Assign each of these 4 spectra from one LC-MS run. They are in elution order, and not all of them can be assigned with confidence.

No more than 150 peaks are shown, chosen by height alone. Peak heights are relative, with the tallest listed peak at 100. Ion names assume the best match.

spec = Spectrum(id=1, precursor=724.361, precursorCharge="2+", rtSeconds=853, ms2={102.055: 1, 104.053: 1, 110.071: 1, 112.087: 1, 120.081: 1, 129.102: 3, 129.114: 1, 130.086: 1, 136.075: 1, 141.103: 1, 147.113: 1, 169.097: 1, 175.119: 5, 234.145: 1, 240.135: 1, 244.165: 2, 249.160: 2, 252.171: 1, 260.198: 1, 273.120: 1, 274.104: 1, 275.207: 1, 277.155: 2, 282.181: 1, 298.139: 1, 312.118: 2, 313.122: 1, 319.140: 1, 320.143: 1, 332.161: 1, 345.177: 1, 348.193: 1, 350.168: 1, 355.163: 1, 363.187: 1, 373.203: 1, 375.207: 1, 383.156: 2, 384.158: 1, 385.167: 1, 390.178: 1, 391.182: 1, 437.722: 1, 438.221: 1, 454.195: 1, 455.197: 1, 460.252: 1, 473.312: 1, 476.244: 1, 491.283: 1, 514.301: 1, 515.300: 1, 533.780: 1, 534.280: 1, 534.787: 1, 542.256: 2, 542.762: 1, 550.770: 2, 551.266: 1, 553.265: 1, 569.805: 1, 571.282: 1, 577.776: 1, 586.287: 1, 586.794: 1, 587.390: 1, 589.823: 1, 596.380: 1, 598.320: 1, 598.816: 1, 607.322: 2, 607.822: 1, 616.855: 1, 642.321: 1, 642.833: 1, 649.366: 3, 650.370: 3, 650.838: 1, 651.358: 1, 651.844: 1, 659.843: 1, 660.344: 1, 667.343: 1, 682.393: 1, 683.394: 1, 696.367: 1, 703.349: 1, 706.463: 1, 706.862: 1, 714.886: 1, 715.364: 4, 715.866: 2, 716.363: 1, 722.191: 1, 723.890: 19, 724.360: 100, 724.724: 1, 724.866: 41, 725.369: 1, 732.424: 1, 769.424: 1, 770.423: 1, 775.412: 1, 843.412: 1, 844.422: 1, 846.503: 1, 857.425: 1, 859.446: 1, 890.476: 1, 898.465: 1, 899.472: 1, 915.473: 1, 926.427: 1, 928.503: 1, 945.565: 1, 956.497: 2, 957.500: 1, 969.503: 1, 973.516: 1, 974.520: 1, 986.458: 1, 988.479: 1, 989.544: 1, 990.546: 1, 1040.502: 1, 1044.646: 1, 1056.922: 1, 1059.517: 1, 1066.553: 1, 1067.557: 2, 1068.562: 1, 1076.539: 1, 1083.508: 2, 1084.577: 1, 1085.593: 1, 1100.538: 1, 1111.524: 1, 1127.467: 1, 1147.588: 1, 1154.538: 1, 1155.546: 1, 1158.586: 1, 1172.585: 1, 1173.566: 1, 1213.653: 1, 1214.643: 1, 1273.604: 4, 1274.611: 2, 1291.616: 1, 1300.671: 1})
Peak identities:
724.360,precursor++
724.866,precursor++ iso1
175.119,y1
1273.604,b11
715.364,precursor-H2O++
1083.508,y9-NH3
277.155,b2
715.866,precursor-H2O++ iso1
249.160,a2
542.256,y9-NH3++
1274.611,b11 iso1
550.770,y9++
1154.538,y10-NH3
437.722,y7++
586.287,y10++
716.363,precursor-H2O++ iso2
136.075,imm(Y)
577.776,y10-NH3++
460.252,y4
348.193,b3
373.203,y6++
298.139,int. APE
112.087,imm(R-NH3)
1155.546,y10-NH3 iso1
542.762,y9-NH3++ iso1
859.446,b7
642.833,y11++
988.479,b8
1100.538,y9
986.458,y8-NH3
857.425,y7-NH3
1059.517,b9
438.221,y7++ iso1
1158.586,b10
571.282,y5-H2O
102.055,imm(E)
725.369,precursor++ iso2
282.181,int. LAP
129.114,imm(R)
273.120,y2-NH3
Interpretation: YLAPEEREAVDR (99%)
Probably co-isolated: LSVAWSRDQEKK [z=2] - y1 147.113, y2 275.207, y7 890.476, b8 915.473, y9 1147.588, b11 1300.671

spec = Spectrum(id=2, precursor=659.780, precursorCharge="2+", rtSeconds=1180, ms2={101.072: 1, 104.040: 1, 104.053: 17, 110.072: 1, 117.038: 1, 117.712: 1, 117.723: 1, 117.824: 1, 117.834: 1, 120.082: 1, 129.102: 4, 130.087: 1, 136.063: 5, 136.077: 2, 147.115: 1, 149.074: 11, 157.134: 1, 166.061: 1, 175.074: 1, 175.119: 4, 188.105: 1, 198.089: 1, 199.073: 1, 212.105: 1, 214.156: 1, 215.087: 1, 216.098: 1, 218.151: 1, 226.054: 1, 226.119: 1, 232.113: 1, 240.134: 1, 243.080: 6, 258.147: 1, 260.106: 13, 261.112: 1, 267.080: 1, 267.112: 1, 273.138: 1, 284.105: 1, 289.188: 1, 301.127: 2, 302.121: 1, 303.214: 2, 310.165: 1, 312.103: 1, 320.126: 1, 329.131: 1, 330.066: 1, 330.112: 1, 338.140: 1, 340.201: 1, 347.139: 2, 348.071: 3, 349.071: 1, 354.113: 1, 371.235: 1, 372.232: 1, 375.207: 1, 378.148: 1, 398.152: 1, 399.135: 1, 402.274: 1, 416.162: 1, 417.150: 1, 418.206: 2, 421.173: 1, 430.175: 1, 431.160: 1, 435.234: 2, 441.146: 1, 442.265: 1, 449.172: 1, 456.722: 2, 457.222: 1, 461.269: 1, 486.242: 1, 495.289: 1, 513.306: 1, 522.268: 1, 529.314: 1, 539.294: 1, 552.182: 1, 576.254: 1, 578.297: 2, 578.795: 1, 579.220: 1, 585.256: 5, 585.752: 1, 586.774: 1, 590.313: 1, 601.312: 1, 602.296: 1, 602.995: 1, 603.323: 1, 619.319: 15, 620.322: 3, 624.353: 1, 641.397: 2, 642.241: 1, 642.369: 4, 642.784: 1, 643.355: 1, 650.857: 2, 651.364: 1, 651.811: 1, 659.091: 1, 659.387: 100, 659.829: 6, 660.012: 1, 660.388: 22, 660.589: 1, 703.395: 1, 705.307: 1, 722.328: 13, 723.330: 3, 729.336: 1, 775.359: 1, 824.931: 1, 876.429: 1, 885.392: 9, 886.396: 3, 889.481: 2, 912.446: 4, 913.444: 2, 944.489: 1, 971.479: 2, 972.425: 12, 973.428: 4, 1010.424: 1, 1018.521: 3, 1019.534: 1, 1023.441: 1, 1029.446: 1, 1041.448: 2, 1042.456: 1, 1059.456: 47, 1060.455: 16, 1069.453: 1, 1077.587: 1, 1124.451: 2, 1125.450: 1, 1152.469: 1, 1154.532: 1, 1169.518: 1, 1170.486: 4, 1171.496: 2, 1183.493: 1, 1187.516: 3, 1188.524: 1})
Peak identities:
1059.456,y9
104.053,imm(M)
1060.455,y9 iso1
619.319,y5
722.328,y6
260.106,b2
972.425,y8
885.392,y7
243.080,b2-NH3
585.256,y10-H2O++
1170.486,y10-NH3
175.119,y1
973.428,y8 iso1
723.330,y6 iso1
1187.516,y10
620.322,y5 iso1
886.396,y7 iso1
136.077,imm(Y)
347.139,b3
435.234,y3
1041.448,y9-H2O
418.206,y3-NH3
1171.496,y10-NH3 iso1
585.752,y10-H2O++ iso1
216.098,int. QS
522.268,y4
1042.456,y9-H2O iso1
101.072,imm(Q)
602.296,y5-NH3
416.162,b4-H2O
232.113,a2
1188.524,y10 iso1
329.131,b3-H2O
705.307,y6-NH3
267.080,int. YC
330.112,b3-NH3
310.165,y5++
261.112,b2 iso1
198.089,int. QS-H2O
354.113,int. SYC
579.220,b5-H2O
441.146,int. SSYC
601.312,y5-H2O
188.105,int. QS-CO
Interpretation: MQSSYCPSPYR (99%)

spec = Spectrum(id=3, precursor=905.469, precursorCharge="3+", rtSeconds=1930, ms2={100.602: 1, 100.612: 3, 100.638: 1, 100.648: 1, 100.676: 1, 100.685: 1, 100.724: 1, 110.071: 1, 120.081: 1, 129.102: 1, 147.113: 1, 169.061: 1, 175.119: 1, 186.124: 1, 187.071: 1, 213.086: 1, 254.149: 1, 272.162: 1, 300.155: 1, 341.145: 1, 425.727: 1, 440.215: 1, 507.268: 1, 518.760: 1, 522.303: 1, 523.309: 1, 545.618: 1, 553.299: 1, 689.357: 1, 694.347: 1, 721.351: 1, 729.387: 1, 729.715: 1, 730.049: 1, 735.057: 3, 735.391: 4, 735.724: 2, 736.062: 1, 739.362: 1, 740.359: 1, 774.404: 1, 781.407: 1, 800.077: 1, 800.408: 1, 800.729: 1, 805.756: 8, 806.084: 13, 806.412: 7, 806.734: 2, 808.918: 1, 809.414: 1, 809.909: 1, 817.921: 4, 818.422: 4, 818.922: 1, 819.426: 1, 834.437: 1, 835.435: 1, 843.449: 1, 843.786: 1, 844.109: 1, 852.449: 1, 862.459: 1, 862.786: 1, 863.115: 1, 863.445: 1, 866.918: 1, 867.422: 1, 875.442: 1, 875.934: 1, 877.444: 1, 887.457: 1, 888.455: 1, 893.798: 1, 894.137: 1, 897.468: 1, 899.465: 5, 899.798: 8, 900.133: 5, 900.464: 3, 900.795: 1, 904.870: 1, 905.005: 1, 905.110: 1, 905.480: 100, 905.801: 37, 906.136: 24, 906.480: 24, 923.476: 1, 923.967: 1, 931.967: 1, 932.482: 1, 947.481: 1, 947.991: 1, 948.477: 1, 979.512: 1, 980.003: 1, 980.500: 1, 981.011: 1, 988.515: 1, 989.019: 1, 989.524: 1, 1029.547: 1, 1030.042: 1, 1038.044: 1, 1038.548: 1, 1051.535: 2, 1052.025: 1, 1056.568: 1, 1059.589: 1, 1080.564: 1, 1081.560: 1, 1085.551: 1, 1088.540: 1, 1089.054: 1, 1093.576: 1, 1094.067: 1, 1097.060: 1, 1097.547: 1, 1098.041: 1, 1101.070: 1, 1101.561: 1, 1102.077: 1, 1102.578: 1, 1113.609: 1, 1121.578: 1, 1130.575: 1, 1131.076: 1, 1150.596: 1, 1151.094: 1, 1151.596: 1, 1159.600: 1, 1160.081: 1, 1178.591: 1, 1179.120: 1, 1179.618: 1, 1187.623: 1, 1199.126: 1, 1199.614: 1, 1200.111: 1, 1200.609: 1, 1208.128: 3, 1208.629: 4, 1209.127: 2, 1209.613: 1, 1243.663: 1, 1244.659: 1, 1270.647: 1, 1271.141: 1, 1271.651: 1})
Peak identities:
899.798,precursor-H2O+++ iso1
900.133,precursor-H2O+++ iso2
899.465,precursor-H2O+++
817.921,y15++
1208.629,y22++ iso1
818.422,y15++ iso1
1208.128,y22++
900.464,precursor-H2O+++ iso3
1209.127,y22++ iso2
1199.614,y22-NH3++
1200.111,y22-NH3++ iso1
522.303,y4
175.119,y1
187.071,b2
818.922,y15++ iso2
988.515,y18++
989.019,y18++ iso1
980.003,y18-NH3++
341.145,int. PDQ
809.414,y15-NH3++
1097.060,b21++
1200.609,y22-NH3++ iso2
980.500,y18-NH3++ iso1
843.786,y23+++ iso1
440.215,int. PDQV
1080.564,b10
989.524,y18++ iso2
875.442,y16++
1029.547,y19-NH3++
1038.044,y19++
931.967,y17++
1199.126,y22-H2O++
1151.094,y21-H2O++ iso1
923.476,y17-NH3++
1038.548,y19++ iso1
523.309,y4 iso1
1093.576,y20-NH3++
923.967,b18-H2O++
1030.042,y19-NH3++ iso1
866.918,y16-NH3++
843.449,y23+++
1159.600,y21++
300.155,b3
1081.560,b10 iso1
809.909,y15-NH3++ iso1
739.362,b7
1150.596,y21-H2O++
169.061,b2-H2O
867.422,y16-NH3++ iso1
425.727,y7++
1271.141,b24++ iso1
553.299,int. PDQVL
834.437,b8-H2O
979.512,y8
852.449,b8
694.347,y6
213.086,int. PD
518.760,y9++
1270.647,b24++
1151.596,y21-H2O++ iso2
774.404,y14++
689.357,y12++
835.435,b8-H2O iso1
1271.651,b24++ iso2
808.918,y15-H2O++
1088.540,b21-NH3++
819.426,y15++ iso3
272.162,a3
721.351,b7-H2O
740.359,b7 iso1
Interpretation: EGIPDQVLIDSGLANRGERGDLYAR (75%) / EGLPDQVLIDSGLANRGERGDLYAR (20%)

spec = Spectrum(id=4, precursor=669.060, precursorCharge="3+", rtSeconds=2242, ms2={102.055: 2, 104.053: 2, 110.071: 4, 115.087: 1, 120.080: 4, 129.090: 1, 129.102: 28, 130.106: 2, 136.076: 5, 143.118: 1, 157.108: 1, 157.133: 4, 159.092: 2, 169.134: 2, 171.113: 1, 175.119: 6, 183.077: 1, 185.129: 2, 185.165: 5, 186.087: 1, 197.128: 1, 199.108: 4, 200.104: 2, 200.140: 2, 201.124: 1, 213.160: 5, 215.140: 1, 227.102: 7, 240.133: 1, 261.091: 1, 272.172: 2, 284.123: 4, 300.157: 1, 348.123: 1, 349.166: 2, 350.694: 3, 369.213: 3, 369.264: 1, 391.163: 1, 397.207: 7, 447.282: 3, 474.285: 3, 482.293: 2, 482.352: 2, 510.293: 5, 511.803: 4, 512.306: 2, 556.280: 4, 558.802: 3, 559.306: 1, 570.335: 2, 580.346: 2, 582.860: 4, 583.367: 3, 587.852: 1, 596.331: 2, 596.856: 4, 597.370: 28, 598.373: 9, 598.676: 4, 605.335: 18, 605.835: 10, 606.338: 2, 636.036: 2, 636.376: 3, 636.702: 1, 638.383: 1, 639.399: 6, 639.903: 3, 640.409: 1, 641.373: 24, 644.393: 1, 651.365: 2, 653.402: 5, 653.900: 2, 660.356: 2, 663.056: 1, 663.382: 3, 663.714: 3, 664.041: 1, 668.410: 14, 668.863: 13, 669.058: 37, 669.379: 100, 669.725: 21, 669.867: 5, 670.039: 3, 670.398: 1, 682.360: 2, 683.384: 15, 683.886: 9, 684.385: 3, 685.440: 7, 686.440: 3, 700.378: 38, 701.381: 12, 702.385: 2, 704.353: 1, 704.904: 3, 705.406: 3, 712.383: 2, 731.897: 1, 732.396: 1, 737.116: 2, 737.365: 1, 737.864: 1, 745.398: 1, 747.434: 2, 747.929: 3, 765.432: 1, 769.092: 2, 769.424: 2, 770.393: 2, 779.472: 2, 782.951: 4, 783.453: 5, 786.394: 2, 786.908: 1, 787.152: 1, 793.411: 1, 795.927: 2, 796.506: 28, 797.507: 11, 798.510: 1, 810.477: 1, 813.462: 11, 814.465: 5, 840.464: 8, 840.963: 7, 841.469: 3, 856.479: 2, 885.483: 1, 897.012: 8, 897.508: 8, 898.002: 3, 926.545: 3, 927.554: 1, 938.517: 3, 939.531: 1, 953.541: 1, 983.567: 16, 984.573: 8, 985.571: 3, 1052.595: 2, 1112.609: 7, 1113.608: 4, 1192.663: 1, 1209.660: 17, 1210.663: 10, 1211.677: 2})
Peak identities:
700.378,y5
669.058,precursor+++
796.506,b7
597.370,b5
605.335,y10++
1209.660,y10
983.567,y8
701.381,y5 iso1
797.507,b7 iso1
813.462,y6
1210.663,y10 iso1
605.835,y10++ iso1
598.373,b5 iso1
984.573,y8 iso1
397.207,int. PEGL
1112.609,y9
227.102,int. PE
175.119,y1
814.465,y6 iso1
213.160,int. VL
185.165,int. VL-CO
653.402,b12++
510.293,int. PEGLL
284.123,int. PEG
596.856,b11++
199.108,int. PE-CO
1113.608,y9 iso1
511.803,b9++
120.080,b2-NH3++
926.545,y7
704.904,y12++
985.571,y8 iso2
663.714,precursor-NH3+++ iso1
705.406,y12++ iso1
447.282,b8++
474.285,y3
663.382,precursor-NH3+++
350.694,y5++
653.900,b12++ iso1
606.338,y10++ iso2
200.140,int. AK
512.306,b9++ iso1
702.385,y5 iso2
580.346,b5-NH3
102.055,imm(E)
159.092,imm(W)
779.472,b7-NH3
682.360,y5-H2O
596.331,y10-H2O++
798.510,b7 iso2
143.118,int. GL-CO
927.554,y7 iso1
300.157,int. IDA
369.264,b3
644.393,b12-H2O++
587.852,b11-H2O++
171.113,int. GL
157.108,y1-H2O
663.056,precursor-H2O+++
Interpretation: RVLIDAKPEGLLPEWLR (99%)

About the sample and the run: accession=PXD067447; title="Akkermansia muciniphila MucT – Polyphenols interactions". Source species: Akkermansia muciniphila ATCC BAA-835. Recorded for this sample: strain: MucT (ATCC BAA-835); material: cells; medium: basal medium; treatment: vehicle control; time: 12 h. The proteins were cleaved with trypsin. Fragmentation by HCD; spectra measured on Orbitrap Exploris 480.